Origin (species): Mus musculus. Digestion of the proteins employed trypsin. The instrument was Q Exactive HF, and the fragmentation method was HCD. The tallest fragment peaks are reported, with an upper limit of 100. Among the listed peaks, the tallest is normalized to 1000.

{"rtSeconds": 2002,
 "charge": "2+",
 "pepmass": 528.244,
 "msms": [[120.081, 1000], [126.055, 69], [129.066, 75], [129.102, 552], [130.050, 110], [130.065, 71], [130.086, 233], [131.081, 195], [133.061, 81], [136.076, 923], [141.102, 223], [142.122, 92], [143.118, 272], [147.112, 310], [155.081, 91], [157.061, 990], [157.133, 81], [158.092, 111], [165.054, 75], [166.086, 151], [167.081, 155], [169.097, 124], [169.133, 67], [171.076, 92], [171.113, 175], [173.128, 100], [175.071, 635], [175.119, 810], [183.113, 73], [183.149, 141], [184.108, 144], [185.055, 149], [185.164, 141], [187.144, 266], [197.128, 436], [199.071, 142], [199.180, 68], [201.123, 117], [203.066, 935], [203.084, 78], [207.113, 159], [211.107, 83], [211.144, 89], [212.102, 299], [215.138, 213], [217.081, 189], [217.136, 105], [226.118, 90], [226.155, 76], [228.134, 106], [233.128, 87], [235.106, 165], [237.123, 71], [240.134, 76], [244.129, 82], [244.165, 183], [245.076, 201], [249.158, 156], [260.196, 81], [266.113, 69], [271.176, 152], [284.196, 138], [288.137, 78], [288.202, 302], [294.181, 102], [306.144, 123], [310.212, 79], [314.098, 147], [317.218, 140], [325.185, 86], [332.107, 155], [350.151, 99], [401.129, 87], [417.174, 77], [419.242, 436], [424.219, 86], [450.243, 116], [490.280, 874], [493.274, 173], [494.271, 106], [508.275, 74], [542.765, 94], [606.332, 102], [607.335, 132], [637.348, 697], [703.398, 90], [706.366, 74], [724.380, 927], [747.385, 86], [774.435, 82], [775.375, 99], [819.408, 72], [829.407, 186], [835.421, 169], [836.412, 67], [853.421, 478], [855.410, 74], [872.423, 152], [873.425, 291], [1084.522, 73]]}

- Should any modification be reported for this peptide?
  No.

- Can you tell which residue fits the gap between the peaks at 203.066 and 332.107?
  The separation is 129.041, consistent with glutamate (E) at residue mass 129.043.

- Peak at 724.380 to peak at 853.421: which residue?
  They sit 129.041 apart, and that matches glutamate (E) (residue mass 129.043).

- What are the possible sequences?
  SDESFAMIR
Confidence in the match: near certain, 99%
Lower-ranked matches: none close

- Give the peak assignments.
  y1	175.119
y2	288.202
y3	419.242
y4	490.280
y5	637.348
y6	724.380
y7	853.421
b2	203.066
b3	332.107
y1-NH3	158.092
y2-NH3	271.176
y6-H2O	706.366
b2-H2O	185.055
b3-H2O	314.098
b4-H2O	401.129
a2	175.071
int SFA	306.144
int FAM	350.151
immonium F	120.081

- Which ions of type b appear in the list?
  b2 and b3.

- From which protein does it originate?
  Succinyl-CoA:3-ketoacid coenzyme A transferase 1, mitochondrial (Oxct1, Q9D0K2), residues 382 to 390.